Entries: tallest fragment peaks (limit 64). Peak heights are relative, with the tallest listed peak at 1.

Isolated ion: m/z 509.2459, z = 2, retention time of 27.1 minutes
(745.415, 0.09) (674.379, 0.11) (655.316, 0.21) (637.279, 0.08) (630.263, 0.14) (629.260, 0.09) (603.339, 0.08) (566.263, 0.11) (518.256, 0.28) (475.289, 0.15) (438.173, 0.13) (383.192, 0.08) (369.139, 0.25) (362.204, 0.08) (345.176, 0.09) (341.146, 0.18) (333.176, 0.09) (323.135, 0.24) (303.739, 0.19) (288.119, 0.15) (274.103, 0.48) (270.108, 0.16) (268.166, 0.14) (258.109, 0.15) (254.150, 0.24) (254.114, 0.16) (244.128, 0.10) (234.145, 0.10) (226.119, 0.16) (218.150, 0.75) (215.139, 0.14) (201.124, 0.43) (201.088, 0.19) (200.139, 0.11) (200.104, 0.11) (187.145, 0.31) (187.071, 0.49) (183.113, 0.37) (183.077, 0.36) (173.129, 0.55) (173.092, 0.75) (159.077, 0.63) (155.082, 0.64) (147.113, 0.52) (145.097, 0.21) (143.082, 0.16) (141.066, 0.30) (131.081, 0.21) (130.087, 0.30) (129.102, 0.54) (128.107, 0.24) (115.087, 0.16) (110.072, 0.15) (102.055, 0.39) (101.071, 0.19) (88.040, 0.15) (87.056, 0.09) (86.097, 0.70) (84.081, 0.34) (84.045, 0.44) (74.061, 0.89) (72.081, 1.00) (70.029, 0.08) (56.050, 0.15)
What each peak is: y1 +K = 147.113 | y1-H2O = 129.102 | y1-NH3 = 130.087 | a1 = 87.056 | immonium V = 72.081 | immonium E-H2O = 84.045 | immonium K-NH3 = 84.081 | immonium D = 88.040 | immonium E = 102.055
Proposed sequence: NGEDAVDAVK [low, 55%]
Observed mass: 1016.477 Da

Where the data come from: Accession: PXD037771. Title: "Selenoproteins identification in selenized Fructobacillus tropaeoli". Sampled organism(s): Fructobacillus tropaeoli. Enzymatic digestion was performed using trypsin. Fragment spectra were generated by HCD and measured on Q Exactive HF.